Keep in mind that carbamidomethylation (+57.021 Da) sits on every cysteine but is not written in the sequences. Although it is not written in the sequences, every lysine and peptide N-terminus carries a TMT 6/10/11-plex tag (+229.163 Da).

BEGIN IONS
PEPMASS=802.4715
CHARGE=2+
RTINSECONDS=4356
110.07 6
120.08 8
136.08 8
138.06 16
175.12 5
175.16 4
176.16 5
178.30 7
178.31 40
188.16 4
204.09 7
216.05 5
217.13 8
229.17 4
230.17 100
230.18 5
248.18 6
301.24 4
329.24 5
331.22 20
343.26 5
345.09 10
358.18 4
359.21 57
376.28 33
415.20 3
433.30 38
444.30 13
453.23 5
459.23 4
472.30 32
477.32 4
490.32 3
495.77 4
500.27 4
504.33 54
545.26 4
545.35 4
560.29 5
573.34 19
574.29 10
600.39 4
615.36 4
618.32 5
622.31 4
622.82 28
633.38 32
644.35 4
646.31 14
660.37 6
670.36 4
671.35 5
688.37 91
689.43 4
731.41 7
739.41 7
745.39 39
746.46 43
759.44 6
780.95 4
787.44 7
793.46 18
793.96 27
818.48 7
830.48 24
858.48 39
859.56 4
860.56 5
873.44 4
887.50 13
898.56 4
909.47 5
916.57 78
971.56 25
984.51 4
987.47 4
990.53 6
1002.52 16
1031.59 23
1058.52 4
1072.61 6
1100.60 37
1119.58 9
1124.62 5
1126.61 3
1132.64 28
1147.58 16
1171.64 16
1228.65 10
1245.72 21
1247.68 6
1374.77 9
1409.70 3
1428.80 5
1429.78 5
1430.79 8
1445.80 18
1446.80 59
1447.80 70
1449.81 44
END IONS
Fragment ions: 230.17 intact tag | 331.22 a(1)+ | 359.21 b(1)+ | 376.28 y(1)+ | 433.30 y(2)+ | 444.30 a(2)+ | 472.30 b(2)+ | 504.33 y(3)+ | 545.35 a(3)+ | 573.34 b(3)+ | 615.36 y(4)-H2O+ | 633.38 y(4)+ | 670.36 b(4)-H2O+ | 671.35 b(4)-NH3+ | 688.37 b(4)+ | 745.39 b(5)+ | 746.46 y(5)+ | 793.46 precursor-H2O++ | 793.96 precursor-H2O++ isotope | 830.48 a(6)+ | 858.48 b(6)+ | 898.56 y(7)-H2O+ | 916.57 y(7)+ | 971.56 b(7)+ | 1031.59 y(8)+ | 1072.61 a(8)+ | 1100.60 b(8)+ | 1132.64 y(9)+ | 1171.64 b(9)+ | 1228.65 b(10)+ | 1245.72 y(10)+
Match: ELTN(+0.98)GILEAGK
Confidence: almost certain, 99%
Modifications: deamidation on N4
Formula: C65[13C]8H124N14[15N]2O23
Monoisotopic mass: 1602.9234 Da
Precursor error: +3.1 ppm
Explained intensity: 59%
Bond coverage: 10 of 10
Measured neutral mass: 1602.928 Da

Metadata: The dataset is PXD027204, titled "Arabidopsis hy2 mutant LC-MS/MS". Species sampled: Arabidopsis thaliana. Sample details: strain: Col-4; material: seedlings; genotype: wild type; medium: half-strength Murashige and Skoog, 1% sucrose, agar; fraction: 5. Digestion was done with trypsin. Instrument: Orbitrap Fusion Lumos; fragmentation: HCD.